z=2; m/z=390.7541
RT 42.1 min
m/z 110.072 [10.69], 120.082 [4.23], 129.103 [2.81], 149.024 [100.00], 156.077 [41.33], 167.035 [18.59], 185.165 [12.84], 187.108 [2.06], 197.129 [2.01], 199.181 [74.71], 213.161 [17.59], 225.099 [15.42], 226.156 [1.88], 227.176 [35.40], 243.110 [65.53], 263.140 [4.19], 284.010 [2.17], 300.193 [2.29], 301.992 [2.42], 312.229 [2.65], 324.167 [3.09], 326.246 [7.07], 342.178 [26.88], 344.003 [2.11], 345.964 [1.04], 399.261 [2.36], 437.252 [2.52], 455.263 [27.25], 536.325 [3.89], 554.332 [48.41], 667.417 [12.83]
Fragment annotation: 156.077 -> y1 | 243.110 -> y2 | 342.178 -> y3 | 455.263 -> y4 | 554.332 -> y5 | 667.417 -> y6 | 227.176 -> b2 | 326.246 -> b3 | 225.099 -> y2-18 | 324.167 -> y3-18 | 437.252 -> y4-18 | 536.325 -> y5-18 | 199.181 -> a2 | 185.165 -> LV-28 internal | 187.108 -> VS internal | 213.161 -> LV internal | 300.193 -> LVS internal | 312.229 -> VLV internal | 399.261 -> VLVS internal | 110.072 -> immonium H
Plausible peptides:
#1 ILVLVSH (99%)
Mods: none
Chemical formula: C37H65N9O9
Error: +4.0 ppm
Explained intensity: 75%
Source protein: ATP-binding cassette sub-family F member 2 (ABCF2, Q9UG63)
Taxon: Homo sapiens

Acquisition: Taxonomy: Homo sapiens. How were the ions fragmented? By HCD.